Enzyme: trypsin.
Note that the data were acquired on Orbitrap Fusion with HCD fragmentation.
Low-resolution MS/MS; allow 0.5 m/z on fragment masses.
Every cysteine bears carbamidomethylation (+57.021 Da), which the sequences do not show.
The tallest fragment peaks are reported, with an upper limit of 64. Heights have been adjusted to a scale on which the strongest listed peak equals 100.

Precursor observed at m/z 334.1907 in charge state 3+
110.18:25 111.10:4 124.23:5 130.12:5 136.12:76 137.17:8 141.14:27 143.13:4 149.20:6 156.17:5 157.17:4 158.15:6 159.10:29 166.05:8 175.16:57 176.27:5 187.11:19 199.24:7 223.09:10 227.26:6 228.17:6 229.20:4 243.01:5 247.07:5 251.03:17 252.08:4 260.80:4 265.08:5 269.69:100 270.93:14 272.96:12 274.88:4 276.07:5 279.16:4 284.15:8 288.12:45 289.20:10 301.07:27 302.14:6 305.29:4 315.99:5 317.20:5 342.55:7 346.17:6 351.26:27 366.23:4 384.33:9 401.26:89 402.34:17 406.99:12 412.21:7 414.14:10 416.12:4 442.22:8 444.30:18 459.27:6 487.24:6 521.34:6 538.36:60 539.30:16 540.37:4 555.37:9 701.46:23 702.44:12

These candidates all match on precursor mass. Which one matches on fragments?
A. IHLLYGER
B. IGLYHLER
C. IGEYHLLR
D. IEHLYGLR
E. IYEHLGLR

C: IGEYHLLR. The b and y ion matches total 4 for A, 5 for B, 11 for C, 6 for D and 5 for E.

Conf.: confident
Interpreted peaks: 175.16 (y1), 288.12 (y2), 401.26 (y3), 538.36 (y4), 269.69 (y4(2+)), 701.46 (y5), 351.26 (y5(2+)), 444.30 (y7(2+)), 301.07 (b5(2+)), 414.14 (b7(2+)), 158.15 (y1-NH3), 384.33 (y3-NH3), 223.09 (b4-H2O(2+)), 143.13 (a2), 110.18 (imm(H)), 136.12 (imm(Y)), 402.34 (y3 iso1), 539.30 (y4 iso1), 702.44 (y5 iso1)